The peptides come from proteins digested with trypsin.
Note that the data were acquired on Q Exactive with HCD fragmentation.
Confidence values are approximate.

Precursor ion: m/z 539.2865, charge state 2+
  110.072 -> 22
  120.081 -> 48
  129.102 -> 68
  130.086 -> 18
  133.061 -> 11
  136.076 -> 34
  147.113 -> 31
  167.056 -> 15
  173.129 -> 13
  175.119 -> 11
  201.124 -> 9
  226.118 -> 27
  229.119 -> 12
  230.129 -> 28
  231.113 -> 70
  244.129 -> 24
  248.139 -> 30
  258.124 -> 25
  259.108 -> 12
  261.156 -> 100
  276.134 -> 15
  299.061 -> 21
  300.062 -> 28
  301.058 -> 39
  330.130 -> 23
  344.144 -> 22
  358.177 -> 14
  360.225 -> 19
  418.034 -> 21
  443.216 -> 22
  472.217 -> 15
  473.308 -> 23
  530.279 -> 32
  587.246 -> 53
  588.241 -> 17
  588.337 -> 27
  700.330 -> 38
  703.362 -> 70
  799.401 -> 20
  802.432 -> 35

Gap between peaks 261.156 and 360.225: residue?
The spacing of 99.069 matches valine (V), whose residue mass is 99.068.

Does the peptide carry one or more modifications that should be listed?
Nope.

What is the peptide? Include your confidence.
QFVDDLVNK, probability 0.99

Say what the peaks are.
147.11 → y1
261.16 → y2
360.23 → y3
473.31 → y4
588.34 → y5
703.36 → y6
802.43 → y7
276.13 → b2
129.10 → y1-18
130.09 → y1-17
244.13 → y2-17
258.12 → b2-18
259.11 → b2-17
358.18 → b3-17
472.22 → b4-18
587.25 → b5-18
700.33 → b6-18
799.40 → b7-18
248.14 → a2
530.28 → precursor-18^2
201.12 → internal DL-28
229.12 → internal DL
330.13 → internal VDD
344.14 → internal DDL
443.22 → internal VDDL
120.08 → immonium F

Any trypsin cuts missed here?
Zero missed sites.

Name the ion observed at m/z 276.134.
The peak at m/z 276.134 is b2: the first 2 residues (QF), charge 1+.